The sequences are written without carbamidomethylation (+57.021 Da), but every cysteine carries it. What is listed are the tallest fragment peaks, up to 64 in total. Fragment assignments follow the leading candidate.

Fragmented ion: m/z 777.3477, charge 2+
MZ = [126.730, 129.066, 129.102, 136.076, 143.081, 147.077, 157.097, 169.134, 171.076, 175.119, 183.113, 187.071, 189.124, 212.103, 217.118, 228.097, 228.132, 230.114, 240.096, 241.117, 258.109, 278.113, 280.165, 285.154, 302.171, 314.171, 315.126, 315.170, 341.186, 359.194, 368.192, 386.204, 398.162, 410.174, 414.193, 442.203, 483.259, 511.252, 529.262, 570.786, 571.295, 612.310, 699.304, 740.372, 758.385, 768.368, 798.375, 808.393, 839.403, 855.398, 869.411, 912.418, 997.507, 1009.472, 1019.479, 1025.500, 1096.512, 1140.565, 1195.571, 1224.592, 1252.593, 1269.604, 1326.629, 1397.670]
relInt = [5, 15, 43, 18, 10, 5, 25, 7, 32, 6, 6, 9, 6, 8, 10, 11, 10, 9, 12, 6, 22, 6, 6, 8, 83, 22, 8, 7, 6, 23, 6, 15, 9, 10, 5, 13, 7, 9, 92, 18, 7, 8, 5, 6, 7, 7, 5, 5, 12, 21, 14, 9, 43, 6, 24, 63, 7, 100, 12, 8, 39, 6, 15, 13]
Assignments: y7 = 808.393; y9 = 1019.479; b2 = 258.109; y1-H2O = 129.102; y5-H2O = 529.262; b2-H2O = 240.096; a2 = 230.114; imm. Y = 136.076
Rank 1: EQYNPNFNDEGVK
Confidence: 90%
Runners-up: n/a
Elemental formula: C67H96N18O25
Theoretical neutral mass: 1552.6794 Da
Bond coverage: 3 of 12
Precursor neutral mass: 1552.681 Da

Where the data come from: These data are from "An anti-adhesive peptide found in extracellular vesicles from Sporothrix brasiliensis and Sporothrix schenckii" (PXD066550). The sample analysed here came from Sporothrix sp. Digestion protease: trypsin. Measured on Orbitrap Exploris 480 (HCD).